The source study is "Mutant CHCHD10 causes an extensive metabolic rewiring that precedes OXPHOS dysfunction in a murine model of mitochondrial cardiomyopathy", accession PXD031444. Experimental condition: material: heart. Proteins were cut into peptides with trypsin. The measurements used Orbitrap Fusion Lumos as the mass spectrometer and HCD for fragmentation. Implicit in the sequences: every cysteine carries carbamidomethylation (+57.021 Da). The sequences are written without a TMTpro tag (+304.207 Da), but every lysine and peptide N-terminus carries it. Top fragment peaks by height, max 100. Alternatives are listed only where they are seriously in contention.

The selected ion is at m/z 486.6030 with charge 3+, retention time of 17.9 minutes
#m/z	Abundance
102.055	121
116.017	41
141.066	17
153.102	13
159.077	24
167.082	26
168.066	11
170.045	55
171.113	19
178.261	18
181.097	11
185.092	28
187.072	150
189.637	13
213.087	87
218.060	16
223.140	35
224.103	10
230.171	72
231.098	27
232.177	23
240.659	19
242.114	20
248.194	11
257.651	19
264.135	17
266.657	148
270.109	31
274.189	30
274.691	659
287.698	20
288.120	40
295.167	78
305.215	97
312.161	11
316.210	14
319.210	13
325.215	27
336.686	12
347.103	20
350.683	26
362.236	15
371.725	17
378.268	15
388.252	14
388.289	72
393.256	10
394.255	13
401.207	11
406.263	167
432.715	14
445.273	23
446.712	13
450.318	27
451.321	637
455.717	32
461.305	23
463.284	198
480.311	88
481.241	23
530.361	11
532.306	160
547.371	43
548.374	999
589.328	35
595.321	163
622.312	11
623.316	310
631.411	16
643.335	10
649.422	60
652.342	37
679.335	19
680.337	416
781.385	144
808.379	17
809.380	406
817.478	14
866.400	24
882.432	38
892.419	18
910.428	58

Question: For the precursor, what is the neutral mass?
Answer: M = (m/z − 1.00728) × 3 = 1456.787 Da.

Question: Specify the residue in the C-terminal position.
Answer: K = lysine.

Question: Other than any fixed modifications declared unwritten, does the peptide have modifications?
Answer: Nope.

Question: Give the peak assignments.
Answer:
imm E: 102.055
int(GE-CO): 159.077
int(GE): 187.072
int(ET-H2O): 213.087
int(GC): 218.060
int(ET): 231.098
int(GET-H2O): 270.109
y2++: 274.691
int(GET): 288.120
tag ion: 305.215
y3-H2O++: 316.210
y3++: 325.215
int(CGE): 347.103
a1+: 378.268
b1+: 406.263
b2-H2O+: 445.273
y1+: 451.321
b2+: 463.284
y2-H2O+: 530.361
y2+: 548.374
a3+: 595.321
b3+: 623.316
y3-H2O+: 631.411
y3+: 649.422
a4+: 652.342
b4+: 680.337
a5+: 781.385
b5+: 809.380
y5-H2O+: 817.478
a6+: 882.432
b6-H2O+: 892.419
b6+: 910.428

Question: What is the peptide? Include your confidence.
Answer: TGCGETPK
Estimated probability: 99%